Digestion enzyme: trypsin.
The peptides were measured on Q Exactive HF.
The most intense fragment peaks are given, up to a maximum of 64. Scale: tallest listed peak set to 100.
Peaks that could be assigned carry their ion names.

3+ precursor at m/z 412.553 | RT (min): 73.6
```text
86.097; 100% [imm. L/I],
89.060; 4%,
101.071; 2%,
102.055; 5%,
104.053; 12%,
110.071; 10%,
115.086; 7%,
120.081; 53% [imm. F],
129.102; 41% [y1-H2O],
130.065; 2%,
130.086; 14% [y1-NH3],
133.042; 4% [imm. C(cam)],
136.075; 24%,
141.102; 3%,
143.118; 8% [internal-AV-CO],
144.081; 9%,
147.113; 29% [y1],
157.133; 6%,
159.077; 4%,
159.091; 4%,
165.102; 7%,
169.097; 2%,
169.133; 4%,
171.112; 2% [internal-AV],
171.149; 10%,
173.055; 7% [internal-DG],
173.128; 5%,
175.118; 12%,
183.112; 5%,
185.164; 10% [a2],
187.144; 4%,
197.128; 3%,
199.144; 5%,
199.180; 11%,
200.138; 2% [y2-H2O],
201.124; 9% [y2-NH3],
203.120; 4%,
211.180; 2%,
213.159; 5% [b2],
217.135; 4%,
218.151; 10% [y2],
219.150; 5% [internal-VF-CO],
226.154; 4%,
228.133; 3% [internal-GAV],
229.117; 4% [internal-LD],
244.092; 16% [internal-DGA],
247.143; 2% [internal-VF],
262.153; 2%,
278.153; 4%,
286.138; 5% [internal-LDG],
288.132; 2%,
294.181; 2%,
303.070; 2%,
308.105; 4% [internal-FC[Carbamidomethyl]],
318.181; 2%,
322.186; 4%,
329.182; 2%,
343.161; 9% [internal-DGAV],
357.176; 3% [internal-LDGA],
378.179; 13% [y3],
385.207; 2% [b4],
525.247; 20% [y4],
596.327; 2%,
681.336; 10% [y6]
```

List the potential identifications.
VLDGAVGVFC[Carbamidomethyl]AK (prob. 99%)

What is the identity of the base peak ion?
You are looking at imm. L/I at m/z 86.097, which corresponds to the immonium ion of leucine or isoleucine.

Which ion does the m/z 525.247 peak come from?
m/z 525.247 is y4: the last 4 residues (FCAK), charge 1+.

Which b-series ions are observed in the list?
b2 and b4.

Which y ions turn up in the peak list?
y1, y2, y3, y4 and y6.